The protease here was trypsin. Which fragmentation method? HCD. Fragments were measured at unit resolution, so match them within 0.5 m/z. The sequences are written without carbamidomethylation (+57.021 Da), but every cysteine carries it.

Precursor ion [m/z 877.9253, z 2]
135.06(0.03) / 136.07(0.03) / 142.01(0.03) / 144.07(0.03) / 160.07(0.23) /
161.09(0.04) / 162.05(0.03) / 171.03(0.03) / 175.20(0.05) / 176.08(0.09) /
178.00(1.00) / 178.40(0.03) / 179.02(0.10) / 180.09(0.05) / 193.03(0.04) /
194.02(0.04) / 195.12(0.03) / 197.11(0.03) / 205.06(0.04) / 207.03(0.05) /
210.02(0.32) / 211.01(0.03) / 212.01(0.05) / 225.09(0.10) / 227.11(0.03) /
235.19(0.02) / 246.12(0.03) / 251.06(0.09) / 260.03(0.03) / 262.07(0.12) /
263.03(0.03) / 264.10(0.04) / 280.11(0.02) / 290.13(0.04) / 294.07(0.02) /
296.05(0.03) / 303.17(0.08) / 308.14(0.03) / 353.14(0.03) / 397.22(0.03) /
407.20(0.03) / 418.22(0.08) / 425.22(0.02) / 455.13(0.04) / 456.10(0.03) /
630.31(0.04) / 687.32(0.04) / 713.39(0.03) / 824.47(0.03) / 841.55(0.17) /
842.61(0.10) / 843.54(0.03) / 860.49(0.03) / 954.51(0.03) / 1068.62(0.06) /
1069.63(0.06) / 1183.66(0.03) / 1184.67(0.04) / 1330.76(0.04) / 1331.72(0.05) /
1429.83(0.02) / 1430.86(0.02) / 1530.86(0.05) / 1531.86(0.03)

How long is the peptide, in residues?
The peptide is 15 residues long.

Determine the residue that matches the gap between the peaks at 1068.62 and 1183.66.
Measured gap 115.04 versus residue mass 115.03: a match to aspartate (D).

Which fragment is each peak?
ion	m/z
y2 +RK	303.17
y3 +D	418.22
y5 +PD	630.31
y7 +PN	841.55
y8 +L	954.51
y9 +N	1068.62
y10 +D	1183.66
y11 +F	1330.76
y12 +V	1429.83
y13 +T	1530.86
b2 +HS	225.09
b4 +TV	425.22
b6 +FD	687.32
y7-NH3	824.47
b2-H2O	207.03
b3-H2O	308.14
b4-H2O	407.20
a2	197.11
a4	397.22
y7 isotope	842.61
y12 isotope	1430.86
y13 isotope	1531.86

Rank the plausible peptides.
HSTVFDNLPNPDDRK
Posterior probability: 99%
Could also be: nothing close

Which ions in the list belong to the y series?
y2, y3, y5, y7, y8, y9, y10, y11, y12 and y13.

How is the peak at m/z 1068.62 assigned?
Assignment for m/z 1068.62: y9, i.e. the last 9 residues (NLPNPDDRK), charge 1+.

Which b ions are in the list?
b2, b4 and b6.

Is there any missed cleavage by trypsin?
The enzyme failed to cut after R14, giving a count of 1.